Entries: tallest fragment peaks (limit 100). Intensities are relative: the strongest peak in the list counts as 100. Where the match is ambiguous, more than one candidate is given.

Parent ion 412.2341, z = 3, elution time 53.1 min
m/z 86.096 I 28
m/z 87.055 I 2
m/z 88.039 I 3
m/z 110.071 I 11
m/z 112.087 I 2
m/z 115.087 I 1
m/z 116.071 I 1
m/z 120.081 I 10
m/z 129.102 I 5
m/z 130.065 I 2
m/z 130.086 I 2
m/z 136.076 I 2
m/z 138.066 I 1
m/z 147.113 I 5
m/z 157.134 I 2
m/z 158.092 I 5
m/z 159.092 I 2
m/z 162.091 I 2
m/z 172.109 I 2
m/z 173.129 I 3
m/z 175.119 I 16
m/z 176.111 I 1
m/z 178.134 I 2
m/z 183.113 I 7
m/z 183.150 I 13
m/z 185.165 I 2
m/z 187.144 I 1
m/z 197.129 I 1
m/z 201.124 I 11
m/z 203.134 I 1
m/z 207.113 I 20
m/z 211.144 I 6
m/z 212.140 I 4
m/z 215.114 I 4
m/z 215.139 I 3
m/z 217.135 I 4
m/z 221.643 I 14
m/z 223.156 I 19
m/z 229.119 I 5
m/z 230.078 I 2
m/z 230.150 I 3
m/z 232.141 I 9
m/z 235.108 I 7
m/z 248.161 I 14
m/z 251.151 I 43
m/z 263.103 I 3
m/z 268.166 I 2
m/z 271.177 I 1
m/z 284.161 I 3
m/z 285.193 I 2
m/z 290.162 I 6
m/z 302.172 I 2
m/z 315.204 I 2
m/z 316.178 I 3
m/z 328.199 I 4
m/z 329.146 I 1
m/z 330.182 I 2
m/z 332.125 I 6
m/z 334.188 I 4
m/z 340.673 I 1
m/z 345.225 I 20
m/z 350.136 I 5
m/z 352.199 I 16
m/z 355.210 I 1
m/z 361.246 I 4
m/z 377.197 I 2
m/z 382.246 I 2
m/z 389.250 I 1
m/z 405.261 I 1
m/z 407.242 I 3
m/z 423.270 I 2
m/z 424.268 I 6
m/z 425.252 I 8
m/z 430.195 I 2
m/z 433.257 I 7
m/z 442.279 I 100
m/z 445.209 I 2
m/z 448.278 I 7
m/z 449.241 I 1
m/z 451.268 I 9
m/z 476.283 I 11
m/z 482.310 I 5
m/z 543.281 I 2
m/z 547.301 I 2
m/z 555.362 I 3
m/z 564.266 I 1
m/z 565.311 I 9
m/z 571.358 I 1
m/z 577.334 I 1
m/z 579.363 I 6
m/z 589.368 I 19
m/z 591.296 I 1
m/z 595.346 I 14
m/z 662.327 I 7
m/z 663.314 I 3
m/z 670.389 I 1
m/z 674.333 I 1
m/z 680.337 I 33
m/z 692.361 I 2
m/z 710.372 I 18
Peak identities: 175.119 -> y1+ +R; 232.141 -> y2+ +G; 345.225 -> y3+ +L; 442.279 -> y4+ +P; 221.643 -> y4++; 555.362 -> y5+ +L; 670.389 -> y6+ +D; 251.151 -> b2+ +HL; 352.199 -> b3+ +T; 451.268 -> b4+ +V; 565.311 -> b5+ +N; 680.337 -> b6+ +D; 340.673 -> b6++; 158.092 -> y1-NH3+; 215.114 -> y2-NH3+; 328.199 -> y3-NH3+; 424.268 -> y4-H2O+; 425.252 -> y4-NH3+; 334.188 -> b3-H2O+; 433.257 -> b4-H2O+; 217.135 -> b4-H2O++; 547.301 -> b5-H2O+; 662.327 -> b6-H2O+; 663.314 -> b6-NH3+; 223.156 -> a2+; 423.270 -> a4+; 173.129 -> internal TV-CO; 183.113 -> internal TV-H2O; 183.150 -> internal LP-CO; 187.144 -> internal LT-CO; 197.129 -> internal LT-H2O; 201.124 -> internal TV; 211.144 -> internal LP; 215.139 -> internal LT; 229.119 -> internal DL; 230.078 -> internal ND; 268.166 -> internal PLG; 329.146 -> internal VND; 430.195 -> internal TVND; 86.096 -> imm L/I; 87.055 -> imm N; 88.039 -> imm D; 110.071 -> imm H; 112.087 -> imm R-NH3
Proposed peptides:
  HLTVNDLPLGR: firm, 99%
Modified residues: none | Molecular formula: C54H91N17O16 | Monoisotopic mass: 1233.6830 Da | Share of listed intensity explained: 66% | Order taken from the database: H1-L2

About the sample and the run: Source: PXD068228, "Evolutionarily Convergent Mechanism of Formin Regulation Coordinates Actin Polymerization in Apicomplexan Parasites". The sample analysed here came from Toxoplasma gondii ME49. Sample details: strain: ME49; extract: in-gel tryptic digest. The peptides come from proteins digested with trypsin. Acquired on Orbitrap Eclipse.